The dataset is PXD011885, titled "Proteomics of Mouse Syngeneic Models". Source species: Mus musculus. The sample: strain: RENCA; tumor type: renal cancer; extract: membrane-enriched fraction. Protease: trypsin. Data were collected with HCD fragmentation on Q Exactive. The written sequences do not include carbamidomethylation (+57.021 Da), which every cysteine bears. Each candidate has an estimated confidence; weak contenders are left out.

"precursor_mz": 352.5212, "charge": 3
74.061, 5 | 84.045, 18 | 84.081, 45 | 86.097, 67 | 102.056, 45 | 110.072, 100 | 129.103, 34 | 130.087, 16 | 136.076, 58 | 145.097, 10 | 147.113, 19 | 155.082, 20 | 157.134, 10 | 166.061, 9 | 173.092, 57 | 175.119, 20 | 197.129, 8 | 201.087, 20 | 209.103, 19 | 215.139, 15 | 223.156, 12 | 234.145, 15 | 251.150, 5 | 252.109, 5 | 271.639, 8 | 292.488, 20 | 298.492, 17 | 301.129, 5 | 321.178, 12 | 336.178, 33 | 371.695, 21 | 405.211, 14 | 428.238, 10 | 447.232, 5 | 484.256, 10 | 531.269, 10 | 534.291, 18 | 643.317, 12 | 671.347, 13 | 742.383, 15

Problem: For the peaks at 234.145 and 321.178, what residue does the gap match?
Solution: For a gap of 87.033, the match is serine (S), with residue mass 87.032.

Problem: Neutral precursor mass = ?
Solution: 1054.542 Da; that is (m/z − 1.00728) times 3.

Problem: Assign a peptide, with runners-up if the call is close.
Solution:
#1 AEIAHNVSSK (confidence 0.99)

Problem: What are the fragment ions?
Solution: 74.061 (y(1)++), 84.045 (imm(E-H2O)), 84.081 (imm(K-NH3)), 86.097 (imm(L/I)), 102.056 (imm(E)), 110.072 (imm(H)), 129.103 (y(1)-H2O+), 130.087 (y(1)-NH3+), 147.113 (y(1)+), 173.092 (a(2)+), 201.087 (b(2)+), 209.103 (int(AH)), 234.145 (y(2)+), 252.109 (int(HN)), 321.178 (y(3)+), 336.178 (y(6)++), 371.695 (y(7)++), 428.238 (y(8)++), 534.291 (y(5)+), 671.347 (y(6)+), 742.383 (y(7)+)

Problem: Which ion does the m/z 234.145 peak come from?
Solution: Peak at m/z 234.145, assigned y(2)+: the last 2 residues (SK), charge 1+.

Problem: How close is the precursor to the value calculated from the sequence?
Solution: The m/z calculates to 352.5209, so the error is +1.0 ppm.

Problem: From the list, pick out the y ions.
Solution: y1, y2, y3, y5, y6, y7 and y8.